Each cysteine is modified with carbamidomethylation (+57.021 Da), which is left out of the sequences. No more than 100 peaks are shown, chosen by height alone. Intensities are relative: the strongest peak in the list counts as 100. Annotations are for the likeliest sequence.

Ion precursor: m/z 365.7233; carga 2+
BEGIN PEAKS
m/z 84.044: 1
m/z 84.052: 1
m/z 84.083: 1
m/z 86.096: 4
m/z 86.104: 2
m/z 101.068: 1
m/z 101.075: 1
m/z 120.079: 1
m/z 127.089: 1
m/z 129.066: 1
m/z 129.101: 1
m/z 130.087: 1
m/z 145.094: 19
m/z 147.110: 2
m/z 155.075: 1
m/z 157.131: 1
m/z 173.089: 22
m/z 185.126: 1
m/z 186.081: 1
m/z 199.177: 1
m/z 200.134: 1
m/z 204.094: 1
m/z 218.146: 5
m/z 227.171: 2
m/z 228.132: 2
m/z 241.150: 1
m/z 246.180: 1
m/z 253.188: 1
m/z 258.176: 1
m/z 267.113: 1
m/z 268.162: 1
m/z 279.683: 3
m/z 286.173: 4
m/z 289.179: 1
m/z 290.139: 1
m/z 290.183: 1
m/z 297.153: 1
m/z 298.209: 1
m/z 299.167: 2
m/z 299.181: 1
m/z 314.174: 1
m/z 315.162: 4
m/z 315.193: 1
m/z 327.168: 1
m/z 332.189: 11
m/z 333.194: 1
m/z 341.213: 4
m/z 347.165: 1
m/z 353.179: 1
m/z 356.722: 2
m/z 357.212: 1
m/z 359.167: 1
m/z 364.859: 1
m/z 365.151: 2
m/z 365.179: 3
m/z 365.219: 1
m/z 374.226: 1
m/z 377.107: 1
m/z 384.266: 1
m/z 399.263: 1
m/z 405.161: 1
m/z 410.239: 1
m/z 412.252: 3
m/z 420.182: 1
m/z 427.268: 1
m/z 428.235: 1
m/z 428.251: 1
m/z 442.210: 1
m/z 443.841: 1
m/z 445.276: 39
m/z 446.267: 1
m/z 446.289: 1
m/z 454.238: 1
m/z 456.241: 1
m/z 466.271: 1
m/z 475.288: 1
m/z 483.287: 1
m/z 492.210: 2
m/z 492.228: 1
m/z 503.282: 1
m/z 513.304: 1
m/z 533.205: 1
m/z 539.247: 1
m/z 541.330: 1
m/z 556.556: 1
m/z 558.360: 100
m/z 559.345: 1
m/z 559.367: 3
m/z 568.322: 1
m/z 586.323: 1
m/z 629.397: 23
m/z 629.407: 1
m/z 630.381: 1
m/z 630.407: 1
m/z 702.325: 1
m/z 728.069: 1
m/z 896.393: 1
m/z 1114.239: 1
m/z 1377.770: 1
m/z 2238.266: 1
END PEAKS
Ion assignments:
- imm. L/I, 86.096
- y1-H2O, 129.101
- a2, 145.094
- y1, 147.110
- int(AI-CO), 157.131
- b2, 173.089
- int(AI), 185.126
- int(IL-CO), 199.177
- y2, 218.146
- int(IL), 227.171
- int(LN), 228.132
- a3, 258.176
- b3-H2O, 268.162
- y5²⁺, 279.683
- b3, 286.173
- int(AIL), 298.209
- int(LNA), 299.167
- y3-NH3, 315.162
- y6²⁺, 315.193
- y3, 332.189
- y3 isotope, 333.194
- int(ILN), 341.213
- prec-H2O²⁺, 356.722
- prec-NH3²⁺, 357.212
- int(AILN), 412.252
- y4-NH3, 428.251
- y4, 445.276
- b5, 513.304
- y5-NH3, 541.330
- y5, 558.360
- y5 isotope, 559.367
- y6, 629.397
Match: TAILNAK, secure, 99%
PTMs: none
Calculated mass: 729.4385 Da
Precursor mass error: -8.8 ppm
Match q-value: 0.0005
Protein: Probable transcriptional regulatory protein HP_0162 (HP_0162, O24970)
Residues: 49-55
Taxon: Helicobacter pylori
Precursor neutral mass: 729.432 Da
Residues whose order the peaks leave open: none

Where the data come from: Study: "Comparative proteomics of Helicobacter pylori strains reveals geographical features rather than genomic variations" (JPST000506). Sample details: organism: Helicobacter pylori. Digested with trypsin.